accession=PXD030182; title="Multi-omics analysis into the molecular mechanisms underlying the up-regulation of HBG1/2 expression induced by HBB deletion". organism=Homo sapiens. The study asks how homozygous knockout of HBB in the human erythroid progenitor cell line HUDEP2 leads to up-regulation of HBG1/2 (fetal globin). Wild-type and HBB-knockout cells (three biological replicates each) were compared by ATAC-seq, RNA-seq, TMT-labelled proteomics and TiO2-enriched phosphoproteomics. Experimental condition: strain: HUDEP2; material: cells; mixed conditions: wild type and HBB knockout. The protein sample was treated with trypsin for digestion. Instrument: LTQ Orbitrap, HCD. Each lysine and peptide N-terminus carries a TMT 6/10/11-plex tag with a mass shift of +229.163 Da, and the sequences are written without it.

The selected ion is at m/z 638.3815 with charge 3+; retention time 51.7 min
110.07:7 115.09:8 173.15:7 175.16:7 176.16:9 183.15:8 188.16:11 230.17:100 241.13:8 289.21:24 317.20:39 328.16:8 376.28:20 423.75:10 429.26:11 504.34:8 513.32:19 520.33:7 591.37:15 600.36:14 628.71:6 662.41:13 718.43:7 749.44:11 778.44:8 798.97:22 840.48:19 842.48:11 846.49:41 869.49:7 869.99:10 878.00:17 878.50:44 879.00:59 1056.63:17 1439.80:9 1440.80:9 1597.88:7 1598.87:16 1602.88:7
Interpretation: SPVSTRPLPSASQK
Confidence in the match: 0.99
Modified residues: only the fixed ones | Molecular formula: C78[13C]8H147N21[15N]2O25 | Explained intensity: 56% | Backbone bonds with an ion: 10 of 13 | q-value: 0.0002 | Observed mass: 1912.123 Da
Labelled peaks: 376.28 is y1; 504.34 is y2; 591.37 is y3; 662.41 is y4; 749.44 is y5; 846.49 is y6; 423.75 is y6 2+; 1056.63 is y8; 798.97 is y13 2+; 317.20 is b1; 513.32 is b3; 600.36 is b4; 429.26 is b6 2+; 840.48 is b6-NH3; 289.21 is a1; 230.17 is cleaved tag